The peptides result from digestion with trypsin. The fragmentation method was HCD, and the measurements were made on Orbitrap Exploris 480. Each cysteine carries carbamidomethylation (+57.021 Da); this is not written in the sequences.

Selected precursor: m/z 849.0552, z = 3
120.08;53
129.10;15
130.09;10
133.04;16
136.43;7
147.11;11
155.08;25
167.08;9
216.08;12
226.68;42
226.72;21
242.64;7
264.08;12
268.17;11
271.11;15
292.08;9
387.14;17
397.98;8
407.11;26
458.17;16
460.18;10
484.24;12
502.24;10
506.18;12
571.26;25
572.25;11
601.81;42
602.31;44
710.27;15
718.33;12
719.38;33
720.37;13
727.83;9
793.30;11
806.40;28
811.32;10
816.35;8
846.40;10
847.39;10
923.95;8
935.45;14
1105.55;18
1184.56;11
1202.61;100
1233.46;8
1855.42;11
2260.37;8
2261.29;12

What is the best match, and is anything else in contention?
{"CMDVGFTMSNSIPGIESPFEQAK": "99%"}

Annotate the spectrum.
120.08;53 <imm(F)>
129.10;15 <y1-18>
130.09;10 <y1-17>
133.04;16 <a1>
136.43;7 <n/a>
147.11;11 <y1>
155.08;25 <internal-PG>
167.08;9 <n/a>
216.08;12 <n/a>
226.68;42 <n/a>
226.72;21 <n/a>
242.64;7 <n/a>
264.08;12 <a2>
268.17;11 <internal-IPG>
271.11;15 <n/a>
292.08;9 <b2>
387.14;17 <n/a>
397.98;8 <n/a>
407.11;26 <b3>
458.17;16 <n/a>
460.18;10 <n/a>
484.24;12 <n/a>
502.24;10 <internal-PFEQ>
506.18;12 <b4>
571.26;25 <n/a>
572.25;11 <n/a>
601.81;42 <y11^2>
602.31;44 <y11^2 isotope>
710.27;15 <b6>
718.33;12 <n/a>
719.38;33 <y6>
720.37;13 <n/a>
727.83;9 <n/a>
793.30;11 <b7-18>
806.40;28 <y7>
811.32;10 <b7>
816.35;8 <n/a>
846.40;10 <n/a>
847.39;10 <n/a>
923.95;8 <n/a>
935.45;14 <y8>
1105.55;18 <y10>
1184.56;11 <y22-17^2>
1202.61;100 <y11>
1233.46;8 <n/a>
1855.42;11 <n/a>
2260.37;8 <n/a>
2261.29;12 <n/a>

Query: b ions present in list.
b2, b3, b4, b6 and b7.

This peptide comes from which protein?
X-ray repair cross-complementing protein 5 (XRCC5, P13010), residues 13 to 35.